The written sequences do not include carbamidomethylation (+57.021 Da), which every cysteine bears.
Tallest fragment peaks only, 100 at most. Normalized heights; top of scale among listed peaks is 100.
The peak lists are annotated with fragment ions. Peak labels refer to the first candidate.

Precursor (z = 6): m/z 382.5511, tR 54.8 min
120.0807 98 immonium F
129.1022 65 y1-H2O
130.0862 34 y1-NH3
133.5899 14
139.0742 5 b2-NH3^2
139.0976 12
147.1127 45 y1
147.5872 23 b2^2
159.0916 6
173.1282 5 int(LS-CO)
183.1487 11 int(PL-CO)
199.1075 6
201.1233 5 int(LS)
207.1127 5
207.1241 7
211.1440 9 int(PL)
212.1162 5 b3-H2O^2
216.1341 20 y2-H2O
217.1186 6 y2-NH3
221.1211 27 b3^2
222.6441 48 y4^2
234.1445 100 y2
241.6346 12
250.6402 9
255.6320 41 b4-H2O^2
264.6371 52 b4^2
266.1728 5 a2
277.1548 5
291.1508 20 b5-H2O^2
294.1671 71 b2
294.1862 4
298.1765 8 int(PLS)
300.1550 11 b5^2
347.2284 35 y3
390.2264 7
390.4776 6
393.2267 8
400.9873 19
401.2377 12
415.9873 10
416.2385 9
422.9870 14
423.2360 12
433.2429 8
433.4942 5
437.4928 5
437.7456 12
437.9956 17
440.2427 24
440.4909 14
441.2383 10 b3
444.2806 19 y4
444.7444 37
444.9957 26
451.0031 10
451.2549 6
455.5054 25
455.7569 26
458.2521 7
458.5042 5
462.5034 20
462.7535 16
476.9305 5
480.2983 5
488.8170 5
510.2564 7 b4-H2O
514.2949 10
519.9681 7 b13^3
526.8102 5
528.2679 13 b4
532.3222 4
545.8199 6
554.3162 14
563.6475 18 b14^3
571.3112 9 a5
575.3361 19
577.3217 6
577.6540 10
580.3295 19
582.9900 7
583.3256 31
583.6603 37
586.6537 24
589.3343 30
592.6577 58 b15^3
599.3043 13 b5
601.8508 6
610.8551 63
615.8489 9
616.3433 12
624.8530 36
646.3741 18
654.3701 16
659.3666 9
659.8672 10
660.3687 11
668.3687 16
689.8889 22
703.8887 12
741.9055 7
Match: RHFSAPSHIRRVLMSAPLSK
Reliability: 0.99
Modified residues: none | Elemental formula: C101H168N34O25S | Mass error: -0.5 ppm | Backbone bonds with an ion: 11 of 19 | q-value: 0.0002 | Source protein: 60S ribosomal protein L26 (LOC113505833, A0A7E5WUF4) | Precursor neutral mass: 2289.263 Da

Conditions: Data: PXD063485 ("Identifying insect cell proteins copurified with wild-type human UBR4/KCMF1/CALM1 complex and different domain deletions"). organism=Trichoplusia ni. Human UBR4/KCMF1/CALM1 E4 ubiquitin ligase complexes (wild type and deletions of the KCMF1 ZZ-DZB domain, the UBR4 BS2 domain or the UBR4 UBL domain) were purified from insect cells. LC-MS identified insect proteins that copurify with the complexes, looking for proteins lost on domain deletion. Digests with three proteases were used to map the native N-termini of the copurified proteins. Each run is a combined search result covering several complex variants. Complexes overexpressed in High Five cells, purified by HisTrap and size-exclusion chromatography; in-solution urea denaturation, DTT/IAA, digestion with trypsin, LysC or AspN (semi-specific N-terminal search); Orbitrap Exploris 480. Recorded for this sample: strain: High Five cells; material: purified recombinant human UBR4/KCMF1/CALM1 complex with copurified insect proteins; extract: HisTrap affinity and size-exclusion purification. Proteins were cut into peptides with trypsin. MS/MS on Orbitrap Exploris 480, fragmentation by HCD.